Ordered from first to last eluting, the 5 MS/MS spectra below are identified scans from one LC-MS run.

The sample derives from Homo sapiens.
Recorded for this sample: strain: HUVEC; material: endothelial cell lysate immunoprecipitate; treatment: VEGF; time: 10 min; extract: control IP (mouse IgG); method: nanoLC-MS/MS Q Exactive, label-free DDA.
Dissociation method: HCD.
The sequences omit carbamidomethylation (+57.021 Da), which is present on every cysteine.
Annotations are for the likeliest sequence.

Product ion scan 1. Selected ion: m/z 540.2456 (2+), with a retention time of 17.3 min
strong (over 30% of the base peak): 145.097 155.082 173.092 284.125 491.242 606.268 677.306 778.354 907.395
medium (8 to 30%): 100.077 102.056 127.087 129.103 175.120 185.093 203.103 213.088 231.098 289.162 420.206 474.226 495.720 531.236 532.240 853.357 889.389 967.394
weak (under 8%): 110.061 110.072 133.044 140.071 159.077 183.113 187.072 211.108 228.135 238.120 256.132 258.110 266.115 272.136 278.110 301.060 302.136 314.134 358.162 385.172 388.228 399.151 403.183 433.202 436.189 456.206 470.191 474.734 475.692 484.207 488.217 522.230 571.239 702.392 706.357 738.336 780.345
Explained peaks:
102.06  immonium E
145.10  a2
155.08  b2-H2O
159.08  int AD-CO
173.09  b2
175.12  y1
187.07  int AD
203.10  int TE-CO
213.09  int TE-H2O
231.10  int TE
258.11  int ADA
272.14  y2-NH3
284.13  b3-H2O
289.16  y2
302.14  b3
385.17  b4-H2O
403.18  b4
420.21  y3
456.21  b5-H2O
474.23  b5
491.24  y4
495.72  y9-H2O^2
531.24  prec-H2O^2
571.24  b6-H2O
606.27  y5
677.31  y6
778.35  y7
889.39  y8-H2O
907.40  y8
Proposed peptide: ATETADAMNR (99%)

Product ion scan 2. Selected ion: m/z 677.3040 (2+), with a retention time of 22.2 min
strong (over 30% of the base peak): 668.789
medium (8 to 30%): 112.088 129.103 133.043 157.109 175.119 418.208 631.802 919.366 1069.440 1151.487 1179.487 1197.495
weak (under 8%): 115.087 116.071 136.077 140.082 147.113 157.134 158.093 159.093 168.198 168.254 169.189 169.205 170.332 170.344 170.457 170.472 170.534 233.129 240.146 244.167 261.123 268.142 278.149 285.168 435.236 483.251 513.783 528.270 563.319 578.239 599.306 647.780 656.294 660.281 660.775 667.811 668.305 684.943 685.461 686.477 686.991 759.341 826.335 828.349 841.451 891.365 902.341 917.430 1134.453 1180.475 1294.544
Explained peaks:
112.09  immonium R-NH3
133.04  immonium C(cam)
136.08  immonium Y
157.11  y1-H2O
158.09  y1-NH3
159.09  immonium W
175.12  y1
233.13  int PY-CO
261.12  int PY
268.14  b2-NH3
285.17  b2
418.21  y3-NH3
435.24  y3
528.27  b4
578.24  y4-NH3
599.31  b5
668.79  prec-NH3^2
759.34  b6
826.34  y6
902.34  b7-NH3
919.37  b7
1069.44  y8
1151.49  a9
1179.49  b9
1180.48  y9-NH3
1197.50  y9
Proposed peptide: RQGWACCPYR (99%)

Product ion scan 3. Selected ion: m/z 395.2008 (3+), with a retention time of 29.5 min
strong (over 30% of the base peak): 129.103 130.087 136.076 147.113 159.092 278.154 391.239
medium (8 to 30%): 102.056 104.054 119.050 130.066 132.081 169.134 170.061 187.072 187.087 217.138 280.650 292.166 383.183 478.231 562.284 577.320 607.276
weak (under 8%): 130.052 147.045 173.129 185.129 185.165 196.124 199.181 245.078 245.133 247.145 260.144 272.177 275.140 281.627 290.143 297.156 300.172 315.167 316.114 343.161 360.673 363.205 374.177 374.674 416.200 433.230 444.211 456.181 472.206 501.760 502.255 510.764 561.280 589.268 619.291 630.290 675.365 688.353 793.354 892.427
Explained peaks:
102.06  immonium E
104.05  immonium M
129.10  y1-H2O
130.09  y1-NH3
136.08  immonium Y
147.11  y1
159.09  immonium W
187.07  int AN[Deamidated]
196.12  y3^2
217.14  int LM-CO
245.08  int N[Deamidated]E
245.13  int LM
260.14  y2-H2O
272.18  int WL-CO
275.14  b2-NH3
278.15  y2
280.65  y4-NH3^2
292.17  b2
300.17  int WL
315.17  int KAN[Deamidated]
316.11  int AN[Deamidated]E
363.21  b3
391.24  y3
444.21  int KAN[Deamidated]E
478.23  b4
501.76  y8-H2O^2
502.26  y8-NH3^2
510.76  y8^2
577.32  y4
589.27  b5-H2O
607.28  b5
688.35  y5-H2O
793.35  b6
892.43  y7
Proposed peptide: YKAN[Deamidated]EWLMK (99%)

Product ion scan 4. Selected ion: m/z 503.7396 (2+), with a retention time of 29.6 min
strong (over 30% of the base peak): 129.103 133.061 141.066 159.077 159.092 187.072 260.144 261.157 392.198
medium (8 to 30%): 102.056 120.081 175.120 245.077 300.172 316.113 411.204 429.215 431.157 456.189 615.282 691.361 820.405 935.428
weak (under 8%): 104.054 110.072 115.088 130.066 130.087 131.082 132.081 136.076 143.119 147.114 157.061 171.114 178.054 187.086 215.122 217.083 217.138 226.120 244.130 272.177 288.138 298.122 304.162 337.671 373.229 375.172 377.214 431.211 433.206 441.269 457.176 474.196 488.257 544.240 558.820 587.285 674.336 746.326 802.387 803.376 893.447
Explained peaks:
102.06  immonium E
104.05  immonium M
133.06  y1
159.08  a2
159.09  immonium W
187.07  b2
217.08  int N[Deamidated]E-CO
244.13  y2-NH3
245.08  int N[Deamidated]E
260.14  int MK
261.16  y2
272.18  int WL-CO
300.17  int WL
316.11  b3
337.67  y5-NH3^2
373.23  int LMK
375.17  y3-NH3
392.20  y3
411.20  int EWL-H2O
429.22  int EWL
431.16  int N[Deamidated]EW
431.21  int WLM
488.26  y4-NH3
544.24  int N[Deamidated]EWL
587.29  a5
615.28  b5
674.34  y5-NH3
691.36  y5
746.33  b6
802.39  y6-H2O
803.38  y6-NH3
820.41  y6
935.43  y7
Proposed peptide: AN[Deamidated]EWLMKN (99%)

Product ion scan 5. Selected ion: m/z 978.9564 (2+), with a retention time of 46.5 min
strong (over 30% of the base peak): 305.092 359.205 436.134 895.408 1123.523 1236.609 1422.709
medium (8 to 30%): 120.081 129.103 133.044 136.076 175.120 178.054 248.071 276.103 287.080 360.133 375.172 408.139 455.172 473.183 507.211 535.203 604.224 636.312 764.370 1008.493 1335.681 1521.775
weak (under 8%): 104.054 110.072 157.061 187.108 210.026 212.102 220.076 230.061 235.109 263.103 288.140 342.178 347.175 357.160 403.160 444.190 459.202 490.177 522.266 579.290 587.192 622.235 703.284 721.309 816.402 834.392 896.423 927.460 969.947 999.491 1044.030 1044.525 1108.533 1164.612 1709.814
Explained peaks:
104.05  immonium M
133.04  a1
136.08  immonium Y
175.12  y1
187.11  int VS
220.08  a2
230.06  b2-H2O
248.07  b2
276.10  int SGM
287.08  b3-H2O
288.14  int GMV
305.09  b3
342.18  y3-NH3
359.21  y3
375.17  int SGMV
408.14  a4
436.13  b4
522.27  y4
535.20  b5
579.29  y5
604.22  b6-H2O
622.24  b6
636.31  y6
721.31  b7
764.37  y7
834.39  b8
895.41  y8
969.95  prec-H2O^2
1008.49  y9
1123.52  y10
1236.61  y11
1335.68  y12
1422.71  y13
1521.78  y14
Proposed peptide: CSGMVSVLDLMQGGYPSR (99%)